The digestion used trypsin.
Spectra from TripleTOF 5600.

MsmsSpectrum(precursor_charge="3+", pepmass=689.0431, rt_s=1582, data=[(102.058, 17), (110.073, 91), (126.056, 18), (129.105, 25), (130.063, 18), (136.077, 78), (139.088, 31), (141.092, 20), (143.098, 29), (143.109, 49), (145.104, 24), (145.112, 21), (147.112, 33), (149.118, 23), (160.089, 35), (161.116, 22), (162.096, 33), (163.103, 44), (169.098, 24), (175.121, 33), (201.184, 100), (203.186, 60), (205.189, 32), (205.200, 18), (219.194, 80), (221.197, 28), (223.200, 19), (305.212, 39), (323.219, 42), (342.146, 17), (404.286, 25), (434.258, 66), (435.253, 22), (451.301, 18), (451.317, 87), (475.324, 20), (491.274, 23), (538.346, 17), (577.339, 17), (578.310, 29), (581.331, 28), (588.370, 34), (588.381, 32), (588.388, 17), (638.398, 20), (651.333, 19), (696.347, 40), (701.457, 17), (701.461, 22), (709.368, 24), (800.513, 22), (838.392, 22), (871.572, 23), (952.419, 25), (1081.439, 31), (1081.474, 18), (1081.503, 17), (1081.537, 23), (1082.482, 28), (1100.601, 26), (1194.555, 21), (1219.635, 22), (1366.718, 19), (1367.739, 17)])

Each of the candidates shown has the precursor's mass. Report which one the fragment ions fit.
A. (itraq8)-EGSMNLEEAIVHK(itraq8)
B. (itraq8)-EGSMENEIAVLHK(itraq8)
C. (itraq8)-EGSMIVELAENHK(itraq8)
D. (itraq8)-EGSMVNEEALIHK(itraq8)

B, sequence (itraq8)-EGSMENEIAVLHK(itraq8). b and y ions with a match: 7 for A, 11 for B, 5 for C and 6 for D.

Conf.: 0.99
Peak annotations: 110.07 is immonium H; 451.32 is y1; 434.26 is b1; 305.21 is cleaved tag; 588.38 is y2; 578.31 is b3; 952.42 is b6; 491.27 is b2; 871.57 is y5; 701.46 is y3; 838.39 is b5; 1194.56 is b8; 1081.47 is b7